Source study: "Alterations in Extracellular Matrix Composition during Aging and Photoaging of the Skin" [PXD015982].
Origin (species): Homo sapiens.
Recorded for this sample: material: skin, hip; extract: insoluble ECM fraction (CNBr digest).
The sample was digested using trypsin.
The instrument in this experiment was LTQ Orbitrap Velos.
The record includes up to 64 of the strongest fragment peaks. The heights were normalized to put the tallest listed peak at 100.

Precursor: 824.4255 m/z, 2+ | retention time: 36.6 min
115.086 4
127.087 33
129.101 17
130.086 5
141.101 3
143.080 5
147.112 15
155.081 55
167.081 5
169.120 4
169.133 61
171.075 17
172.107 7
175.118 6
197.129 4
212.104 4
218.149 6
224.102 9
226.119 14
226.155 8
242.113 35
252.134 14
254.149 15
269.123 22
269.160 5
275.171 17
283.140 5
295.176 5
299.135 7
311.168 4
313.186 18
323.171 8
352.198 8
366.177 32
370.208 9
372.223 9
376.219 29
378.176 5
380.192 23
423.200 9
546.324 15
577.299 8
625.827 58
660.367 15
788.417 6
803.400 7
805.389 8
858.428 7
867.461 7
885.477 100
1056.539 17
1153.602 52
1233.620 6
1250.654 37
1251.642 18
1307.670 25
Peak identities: 127.087: GP-CO internal; 129.101: y(1)-H2O; 130.086: y(1)-NH3; 147.112: y(1); 155.081: GP internal; 169.133: PV-CO internal; 197.129: PV internal; 212.104: NP internal; 218.149: y(2); 224.102: b(3)-H2O; 226.119: PGA internal; 242.113: b(3); 252.134: GPP internal; 254.149: GPV internal; 269.123: PGN internal; 275.171: y(3); 323.171: b(4)-H2O; 366.177: PPGN internal; 376.219: y(4); 380.192: b(5)-H2O; 423.200: PGNPG internal; 546.324: y(6); 577.299: y(13)++; 625.827: y(14)++; 660.367: y(7); 788.417: y(9); 867.461: y(10)-H2O; 885.477: y(10); 1056.539: y(12); 1153.602: y(13); 1233.620: y(14)-NH3; 1250.654: y(14); 1307.670: y(15)
Interpretation: SGPVGPPGNPGANGLTGAK (firm, 99%)
Modifications: none; Formula: C70H114N22O24; Mass error: -0.7 ppm; Explained intensity: 82%; From protein: Collagen alpha-2(I) chain (COL1A2, P08123); Residues: 291-309; Taxon: Homo sapiens; Precursor neutral mass: 1646.836 Da; Specificity: one end was not made by the enzyme; Order not fixed by the main ion series: S1-P3, G8-N9, G11-A12, G14-L15